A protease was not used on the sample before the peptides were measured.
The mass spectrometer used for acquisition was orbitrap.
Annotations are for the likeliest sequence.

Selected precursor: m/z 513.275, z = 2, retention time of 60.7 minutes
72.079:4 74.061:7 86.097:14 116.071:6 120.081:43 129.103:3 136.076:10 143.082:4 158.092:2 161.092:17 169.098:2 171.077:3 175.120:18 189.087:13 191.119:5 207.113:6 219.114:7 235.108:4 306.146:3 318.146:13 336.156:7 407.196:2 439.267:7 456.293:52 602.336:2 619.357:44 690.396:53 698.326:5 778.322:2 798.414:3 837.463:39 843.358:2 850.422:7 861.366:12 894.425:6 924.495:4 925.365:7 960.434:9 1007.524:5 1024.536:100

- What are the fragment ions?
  {"y1+": 175.120, "y4+": 456.293, "y5+": 619.357, "y6+": 690.396, "y7+": 837.463, "y8+": 924.495, "b2+": 189.087, "b3+": 336.156, "b4+": 407.196, "y1-NH3+": 158.092, "y4-NH3+": 439.267, "y5-NH3+": 602.336, "b2-H2O+": 171.077, "b3-H2O+": 318.146, "a1+": 74.061, "a2+": 161.092, "int. PA": 169.098, "int. FA-CO": 191.119, "int. SF-CO": 207.113, "int. FA": 219.114, "int. SF": 235.108, "int. SFA": 306.146, "imm(L/I)": 86.097, "imm(F)": 120.081, "imm(Y)": 136.076}

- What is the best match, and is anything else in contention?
  TSFAYPAIR
Certainty: confident, 99%
Other candidates: none found

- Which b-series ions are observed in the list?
  b2, b3 and b4.